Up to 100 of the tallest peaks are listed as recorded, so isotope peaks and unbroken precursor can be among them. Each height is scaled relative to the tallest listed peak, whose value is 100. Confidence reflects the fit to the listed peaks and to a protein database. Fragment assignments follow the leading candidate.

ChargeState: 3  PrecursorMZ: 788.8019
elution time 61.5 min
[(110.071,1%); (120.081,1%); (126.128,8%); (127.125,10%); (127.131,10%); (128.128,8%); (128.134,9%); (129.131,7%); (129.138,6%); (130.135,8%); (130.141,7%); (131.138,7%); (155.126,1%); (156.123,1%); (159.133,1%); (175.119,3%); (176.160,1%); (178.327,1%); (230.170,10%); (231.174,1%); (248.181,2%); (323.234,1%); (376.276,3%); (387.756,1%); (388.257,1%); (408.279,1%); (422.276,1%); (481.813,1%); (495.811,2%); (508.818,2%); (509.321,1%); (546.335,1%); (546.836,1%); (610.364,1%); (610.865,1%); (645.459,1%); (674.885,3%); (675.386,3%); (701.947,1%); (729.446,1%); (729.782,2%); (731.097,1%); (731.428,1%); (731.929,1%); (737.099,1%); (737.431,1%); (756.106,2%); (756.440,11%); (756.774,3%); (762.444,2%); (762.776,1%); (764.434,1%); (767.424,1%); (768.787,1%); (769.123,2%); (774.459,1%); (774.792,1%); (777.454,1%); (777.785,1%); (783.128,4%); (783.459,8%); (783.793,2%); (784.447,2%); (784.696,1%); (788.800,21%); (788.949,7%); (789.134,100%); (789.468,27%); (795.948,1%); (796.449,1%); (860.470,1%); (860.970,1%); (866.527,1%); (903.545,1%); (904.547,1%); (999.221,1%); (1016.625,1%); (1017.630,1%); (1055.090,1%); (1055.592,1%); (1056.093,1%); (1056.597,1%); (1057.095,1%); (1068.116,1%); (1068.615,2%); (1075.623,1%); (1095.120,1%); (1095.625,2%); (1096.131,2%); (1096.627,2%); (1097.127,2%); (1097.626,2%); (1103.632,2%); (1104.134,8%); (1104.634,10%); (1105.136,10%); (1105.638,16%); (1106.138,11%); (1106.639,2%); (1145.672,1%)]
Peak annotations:
175.119 y1 +R
645.459 y3 +LK[TMT6plex]
323.234 y3++
387.756 y4++ +E
903.545 y5 +E
1016.625 y6 +I
508.818 y6++
1145.672 y7 +Q[Deamidated]
860.970 y12++
422.276 b4++
495.811 b5++ +F
546.335 b6++ +T
610.364 b7++ +Q
674.885 b8++ +Q[Deamidated]
795.948 b10++ +IE
860.470 b11++ +E
783.128 prec-NH3+++
788.800 prec+++
120.081 immonium F
230.170 whole tag
126.128 reporter
127.125 reporter
127.131 reporter
128.128 reporter
128.134 reporter
129.131 reporter
129.138 reporter
130.135 reporter
130.141 reporter
131.138 reporter
231.174 whole tag 13C
388.257 y4++ 13C
509.321 y6++ 13C
546.836 b6++ 13C
610.865 b7++ 13C
675.386 b8++ 13C
783.459 prec-NH3+++ 13C
783.793 prec-NH3+++ 13C2
796.449 b10++ 13C
904.547 y5 13C
1017.630 y6 13C
Candidates, best first:
1. [TMT6plex]-GK[TMT6plex]QAFTQQ[Deamidated]IEELK[TMT6plex]R (almost certain, 99%)
Elemental formula: C97[13C]12H181N24[15N]3O30 | Precursor error: +2.4 ppm | Bonds covered: 10 of 13 | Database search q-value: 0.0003 | Observed mass: 2363.384 Da | Order not shown by the fragments: G1-K2, Q3-A4, L12-K13

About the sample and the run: The sample originates from Mus musculus. Recorded for this sample: strain: C57BL/6J; material: quadriceps muscle; extract: TiO2 phosphopeptide enrichment (acetyl-lysine flow-through); sex: male; mixed groups: young, aged, aged + Corylin, pooled reference. The proteins were cleaved with trypsin. These spectra were measured on Orbitrap Fusion Lumos.